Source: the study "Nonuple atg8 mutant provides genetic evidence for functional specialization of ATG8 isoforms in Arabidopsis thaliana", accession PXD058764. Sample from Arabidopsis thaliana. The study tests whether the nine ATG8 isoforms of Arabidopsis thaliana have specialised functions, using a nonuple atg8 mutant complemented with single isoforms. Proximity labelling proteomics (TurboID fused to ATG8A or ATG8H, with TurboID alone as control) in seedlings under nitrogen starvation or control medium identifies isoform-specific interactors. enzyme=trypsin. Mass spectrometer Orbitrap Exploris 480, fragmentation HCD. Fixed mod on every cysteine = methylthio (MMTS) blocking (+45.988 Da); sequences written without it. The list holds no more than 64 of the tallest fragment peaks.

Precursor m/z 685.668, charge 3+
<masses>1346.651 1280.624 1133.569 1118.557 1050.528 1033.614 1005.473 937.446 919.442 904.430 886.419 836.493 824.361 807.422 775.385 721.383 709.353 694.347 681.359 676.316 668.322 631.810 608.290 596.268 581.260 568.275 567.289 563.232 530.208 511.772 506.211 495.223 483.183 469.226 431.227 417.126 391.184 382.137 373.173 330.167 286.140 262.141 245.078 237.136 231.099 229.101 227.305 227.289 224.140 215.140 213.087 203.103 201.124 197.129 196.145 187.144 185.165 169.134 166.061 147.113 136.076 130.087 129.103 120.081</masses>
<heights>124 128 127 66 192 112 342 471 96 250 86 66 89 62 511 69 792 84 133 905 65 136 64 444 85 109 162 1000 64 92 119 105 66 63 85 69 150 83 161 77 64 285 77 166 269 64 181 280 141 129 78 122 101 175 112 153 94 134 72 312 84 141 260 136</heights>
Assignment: LTEDHIPMLTEVLGDEDK
Estimated confidence: 99%
Molecular formula: C88H143N21O33S | Calculated monoisotopic mass: 2053.9878 Da | Share of listed intensity explained: 79%
Ion assignments: 147.113: y1 | 262.141: y2 | 391.184: y3 | 506.211: y4 | 563.232: y5 | 676.316: y6 | 775.385: y7 | 904.430: y8 | 1005.473: y9 | 1118.557: y10 | 1346.651: y12 | 215.140: b2 | 596.268: b5 | 709.353: b6 | 937.446: b8 | 469.226: b8(2+) | 1050.528: b9 | 1280.624: b11 | 129.103: y1-18 | 130.087: y1-17 | 373.173: y3-18 | 886.419: y8-18 | 197.129: b2-18 | 919.442: b8-18 | 1133.569: b10-18 | 567.289: b10-18(2+) | 631.810: b11-18(2+) | 187.144: a2 | 568.275: a5 | 681.359: a6 | 203.103: internal TE-28 | 213.087: internal TE-18 | 229.101: internal PM | 231.099: internal TE | 245.078: internal ED | 286.140: internal LGD | 330.167: internal TEV | 382.137: internal EDH | 417.126: internal GDED | 483.183: internal TEDH | 495.223: internal EDHI